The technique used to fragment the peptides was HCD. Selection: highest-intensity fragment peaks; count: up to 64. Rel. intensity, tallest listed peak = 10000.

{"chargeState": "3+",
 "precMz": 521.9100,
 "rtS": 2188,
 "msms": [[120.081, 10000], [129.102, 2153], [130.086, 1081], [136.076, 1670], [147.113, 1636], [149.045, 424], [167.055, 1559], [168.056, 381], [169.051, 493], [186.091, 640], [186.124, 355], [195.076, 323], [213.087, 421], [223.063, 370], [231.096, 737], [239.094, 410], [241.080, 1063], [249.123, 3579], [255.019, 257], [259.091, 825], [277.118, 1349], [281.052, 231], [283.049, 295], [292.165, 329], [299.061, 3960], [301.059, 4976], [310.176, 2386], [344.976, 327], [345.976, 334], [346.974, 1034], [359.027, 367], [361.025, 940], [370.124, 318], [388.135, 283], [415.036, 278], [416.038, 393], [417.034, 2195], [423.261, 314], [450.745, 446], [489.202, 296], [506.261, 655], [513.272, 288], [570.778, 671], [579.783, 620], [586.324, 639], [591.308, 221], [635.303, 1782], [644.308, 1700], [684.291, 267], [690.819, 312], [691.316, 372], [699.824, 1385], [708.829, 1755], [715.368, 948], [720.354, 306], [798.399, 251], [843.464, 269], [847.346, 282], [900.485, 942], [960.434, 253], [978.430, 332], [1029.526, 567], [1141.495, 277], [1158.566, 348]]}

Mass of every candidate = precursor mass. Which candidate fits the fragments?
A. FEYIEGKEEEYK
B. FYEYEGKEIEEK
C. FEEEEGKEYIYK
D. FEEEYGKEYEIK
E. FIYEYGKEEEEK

Candidate C: FEEEEGKEYIYK.

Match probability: 99%
Fragment annotation: 147.113 (y1); 310.176 (y2); 423.261 (y3); 586.324 (y4); 715.368 (y5); 843.464 (y6); 900.485 (y7); 450.745 (y7^2); 1029.526 (y8); 1158.566 (y9); 579.783 (y9^2); 644.308 (y10^2); 708.829 (y11^2); 277.118 (b2); 129.102 (y1-18); 130.086 (y1-17); 292.165 (y2-18); 506.261 (y8-18^2); 570.778 (y9-18^2); 635.303 (y10-18^2); 699.824 (y11-18^2); 249.123 (a2); 186.124 (internal-GK); 231.096 (internal-EE-28); 241.080 (internal-EE-18); 259.091 (internal-EE); 370.124 (internal-EEE-18); 388.135 (internal-EEE); 120.081 (Imm-F); 136.076 (Imm-Y)